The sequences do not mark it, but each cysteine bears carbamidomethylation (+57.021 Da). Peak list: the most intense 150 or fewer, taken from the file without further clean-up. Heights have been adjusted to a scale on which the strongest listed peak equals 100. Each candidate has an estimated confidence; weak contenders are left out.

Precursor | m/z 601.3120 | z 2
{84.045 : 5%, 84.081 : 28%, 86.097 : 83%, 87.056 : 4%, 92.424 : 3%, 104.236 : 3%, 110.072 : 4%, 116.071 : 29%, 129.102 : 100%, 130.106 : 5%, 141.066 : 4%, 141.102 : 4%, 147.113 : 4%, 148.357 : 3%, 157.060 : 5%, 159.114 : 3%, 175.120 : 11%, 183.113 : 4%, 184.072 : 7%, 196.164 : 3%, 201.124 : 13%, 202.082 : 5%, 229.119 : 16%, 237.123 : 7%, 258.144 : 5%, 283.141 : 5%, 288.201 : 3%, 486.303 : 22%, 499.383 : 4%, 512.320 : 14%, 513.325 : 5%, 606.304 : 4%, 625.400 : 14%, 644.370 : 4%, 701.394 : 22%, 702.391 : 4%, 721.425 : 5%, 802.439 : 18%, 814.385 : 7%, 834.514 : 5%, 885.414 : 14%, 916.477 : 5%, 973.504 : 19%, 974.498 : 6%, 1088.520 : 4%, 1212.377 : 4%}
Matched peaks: 175.120 y1 | 288.201 y2 | 644.370 y5 | 701.394 y6 | 802.439 y7 | 916.477 y8 | 973.504 y9 | 1088.520 y10 | 229.119 b2 | 201.124 a2 | 258.144 a3 | 84.045 imm. E-H2O | 86.097 imm. L/I | 87.056 imm. N | 702.391 y6 13C
Proposed sequence: LDGNTGENLIR
Estimated confidence: 99%
Other possibilities: none
Modified residues: none
Mass error: -0.3 ppm
Share of listed intensity explained: 40%
Bond coverage: 8 of 10
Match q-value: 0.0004
Residues whose order the peaks leave open: E7-L9

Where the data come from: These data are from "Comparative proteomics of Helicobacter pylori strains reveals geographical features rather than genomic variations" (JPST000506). Digestion enzyme: trypsin.